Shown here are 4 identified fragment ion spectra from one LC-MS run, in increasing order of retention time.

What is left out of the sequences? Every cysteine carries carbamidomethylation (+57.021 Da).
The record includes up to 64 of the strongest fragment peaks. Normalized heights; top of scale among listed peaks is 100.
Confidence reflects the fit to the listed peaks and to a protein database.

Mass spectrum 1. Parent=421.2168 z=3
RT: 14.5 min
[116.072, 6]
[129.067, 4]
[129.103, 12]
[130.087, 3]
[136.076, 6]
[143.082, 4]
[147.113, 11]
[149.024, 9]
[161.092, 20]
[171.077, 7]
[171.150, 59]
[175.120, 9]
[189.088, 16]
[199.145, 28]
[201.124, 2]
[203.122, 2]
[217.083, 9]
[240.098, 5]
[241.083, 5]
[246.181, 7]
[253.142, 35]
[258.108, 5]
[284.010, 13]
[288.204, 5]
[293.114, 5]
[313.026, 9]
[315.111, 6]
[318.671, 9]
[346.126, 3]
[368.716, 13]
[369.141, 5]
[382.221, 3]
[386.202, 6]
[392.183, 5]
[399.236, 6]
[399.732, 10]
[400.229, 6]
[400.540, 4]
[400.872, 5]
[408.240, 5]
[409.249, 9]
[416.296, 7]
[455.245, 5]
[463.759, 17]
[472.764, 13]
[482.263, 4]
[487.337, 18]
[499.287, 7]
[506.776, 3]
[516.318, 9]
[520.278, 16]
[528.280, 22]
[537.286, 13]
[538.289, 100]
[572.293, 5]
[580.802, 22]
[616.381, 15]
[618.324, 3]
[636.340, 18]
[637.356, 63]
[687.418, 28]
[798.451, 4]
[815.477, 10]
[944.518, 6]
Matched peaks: [(288.204, "y2"), (416.296, "y3"), (487.337, "y4"), (616.381, "y5"), (687.418, "y6"), (815.477, "y7"), (408.240, "y7++"), (944.518, "y8"), (472.764, "y8++"), (537.286, "y9++"), (580.802, "y10++"), (189.088, "b2"), (798.451, "y7-NH3"), (399.236, "y7-H2O++"), (399.732, "y7-NH3++"), (463.759, "y8-H2O++"), (528.280, "y9-H2O++"), (572.293, "y10-NH3++"), (171.077, "b2-H2O"), (161.092, "a2"), (346.126, "SEE internal")]
Candidate: TSEEQAEAKRL
Match confidence: 99%
Lower-ranked matches: none found
Matched intensity: 31%; Measured neutral mass: 1260.629 Da

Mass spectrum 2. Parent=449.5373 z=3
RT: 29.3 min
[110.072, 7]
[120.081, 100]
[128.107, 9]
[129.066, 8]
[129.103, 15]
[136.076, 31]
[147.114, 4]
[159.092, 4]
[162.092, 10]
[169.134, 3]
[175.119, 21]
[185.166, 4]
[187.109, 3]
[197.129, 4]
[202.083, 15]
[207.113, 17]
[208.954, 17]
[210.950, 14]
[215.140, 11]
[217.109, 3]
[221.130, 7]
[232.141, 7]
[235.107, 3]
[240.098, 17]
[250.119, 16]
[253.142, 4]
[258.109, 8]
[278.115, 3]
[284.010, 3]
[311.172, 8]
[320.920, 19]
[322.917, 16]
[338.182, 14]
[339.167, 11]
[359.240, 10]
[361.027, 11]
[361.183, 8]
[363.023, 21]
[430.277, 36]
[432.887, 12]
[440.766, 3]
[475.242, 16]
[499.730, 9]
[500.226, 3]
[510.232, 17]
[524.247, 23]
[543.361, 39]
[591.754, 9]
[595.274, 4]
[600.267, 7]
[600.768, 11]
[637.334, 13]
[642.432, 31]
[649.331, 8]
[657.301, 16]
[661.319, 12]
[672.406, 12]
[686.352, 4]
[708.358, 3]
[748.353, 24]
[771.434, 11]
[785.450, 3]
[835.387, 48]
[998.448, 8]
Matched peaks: [(175.119, "y1"), (338.182, "y2"), (475.242, "y3"), (661.319, "y4"), (748.353, "y5"), (835.387, "y6"), (998.448, "y7"), (499.730, "y7++"), (600.267, "y9++"), (235.107, "b2"), (591.754, "y9-NH3++"), (207.113, "a2"), (110.072, "imm. H"), (120.081, "imm. F"), (136.076, "imm. Y"), (159.092, "imm. W")]
Candidate: FSNYSSWHYR
Match confidence: 99%
Lower-ranked matches: none found
Matched intensity: 38%; Measured neutral mass: 1345.590 Da

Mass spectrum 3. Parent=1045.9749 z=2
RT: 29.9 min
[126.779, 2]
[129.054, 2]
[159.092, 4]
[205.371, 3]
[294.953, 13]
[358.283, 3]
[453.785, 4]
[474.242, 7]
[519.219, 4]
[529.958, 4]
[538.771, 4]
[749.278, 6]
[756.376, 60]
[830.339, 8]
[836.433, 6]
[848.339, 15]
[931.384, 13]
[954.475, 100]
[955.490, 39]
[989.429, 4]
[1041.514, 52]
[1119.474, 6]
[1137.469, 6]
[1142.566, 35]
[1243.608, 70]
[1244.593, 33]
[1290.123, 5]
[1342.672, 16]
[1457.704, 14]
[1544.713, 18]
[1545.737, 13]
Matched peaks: [(474.242, "y5"), (756.376, "y9"), (954.475, "y11"), (1041.514, "y12"), (1142.566, "y13"), (1243.608, "y14"), (1342.672, "y15"), (1457.704, "y16"), (1544.713, "y17"), (749.278, "b7"), (848.339, "b8"), (1137.469, "b11"), (830.339, "b8-H2O"), (931.384, "b9-H2O"), (1119.474, "b11-H2O"), (159.092, "imm. W")]
Candidate: SASDWSDVTTSPTPGGAGGGQR
Match confidence: 90%
Lower-ranked matches: none found
Matched intensity: 75%; Measured neutral mass: 2089.935 Da

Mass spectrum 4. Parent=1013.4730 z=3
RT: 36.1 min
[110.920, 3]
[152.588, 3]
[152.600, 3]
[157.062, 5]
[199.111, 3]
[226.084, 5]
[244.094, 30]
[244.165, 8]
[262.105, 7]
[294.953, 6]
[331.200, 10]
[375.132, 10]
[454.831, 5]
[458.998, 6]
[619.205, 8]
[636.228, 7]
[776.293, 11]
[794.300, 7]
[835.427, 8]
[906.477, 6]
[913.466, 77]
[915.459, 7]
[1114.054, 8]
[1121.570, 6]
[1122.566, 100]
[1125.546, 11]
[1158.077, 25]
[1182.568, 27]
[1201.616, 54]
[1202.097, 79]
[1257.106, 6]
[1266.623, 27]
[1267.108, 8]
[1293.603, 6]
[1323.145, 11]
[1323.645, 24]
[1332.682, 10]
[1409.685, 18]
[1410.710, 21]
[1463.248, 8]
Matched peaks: [(244.165, "y2"), (331.200, "y3"), (913.466, "y8"), (1125.546, "y10"), (1182.568, "y11"), (1409.685, "y13"), (1122.566, "y21++"), (1158.077, "y22++"), (1323.145, "y25++"), (262.105, "b3"), (636.228, "b6"), (794.300, "b8"), (1293.603, "y12-NH3"), (1114.054, "y21-NH3++"), (1257.106, "y24-H2O++"), (157.062, "b2-H2O"), (244.094, "b3-H2O"), (375.132, "b4-H2O"), (619.205, "b6-NH3"), (776.293, "b8-H2O"), (1323.645, "y25++ M+1")]
Candidate: SSSMNESAPTGITDHIVQGPDPNLEESPK selected as M+1
Match confidence: 90%
Lower-ranked matches: none found
Matched intensity: 61%; Measured neutral mass: 3037.397 Da (M+1 peak)

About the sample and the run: The sample derives from Homo sapiens. Fragmented using HCD.